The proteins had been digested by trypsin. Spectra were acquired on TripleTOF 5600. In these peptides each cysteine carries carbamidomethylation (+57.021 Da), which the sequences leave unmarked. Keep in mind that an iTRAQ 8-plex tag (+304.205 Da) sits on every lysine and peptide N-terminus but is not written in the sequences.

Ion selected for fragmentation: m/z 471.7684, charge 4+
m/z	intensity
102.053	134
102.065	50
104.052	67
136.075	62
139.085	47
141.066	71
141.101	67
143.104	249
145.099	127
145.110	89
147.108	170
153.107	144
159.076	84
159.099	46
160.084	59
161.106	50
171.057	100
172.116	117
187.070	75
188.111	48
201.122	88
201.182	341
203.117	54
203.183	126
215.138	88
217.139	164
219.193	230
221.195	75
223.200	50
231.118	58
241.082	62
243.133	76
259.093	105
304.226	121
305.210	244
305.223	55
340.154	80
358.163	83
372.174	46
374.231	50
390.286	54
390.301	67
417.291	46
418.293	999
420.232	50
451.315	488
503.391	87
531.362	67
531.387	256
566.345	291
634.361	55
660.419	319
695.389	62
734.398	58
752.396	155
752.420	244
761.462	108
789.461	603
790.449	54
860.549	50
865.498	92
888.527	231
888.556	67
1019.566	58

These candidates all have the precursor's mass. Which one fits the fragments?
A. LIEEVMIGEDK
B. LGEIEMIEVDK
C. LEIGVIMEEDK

Final answer: A, LIEEVMIGEDK. The number of matched b and y ions is 11 for A, 3 for B and 5 for C.

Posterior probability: 0.99
Fragment matches:
102.053  immonium E
104.052  immonium M
159.076  internal-GE-CO
187.070  internal-GE
215.138  internal-IE-CO
241.082  internal-EE-H2O
243.133  internal-IE
259.093  internal-EE
305.210  tag ion
372.174  internal-IEE
390.301  a1
418.293  b1
451.315  y1
503.391  a2
531.387  b2
566.345  y2
660.419  b3
695.389  y3
734.398  y4-H2O
752.420  y4
761.462  a4
789.461  b4
865.498  y5
888.527  b5
1019.566  b6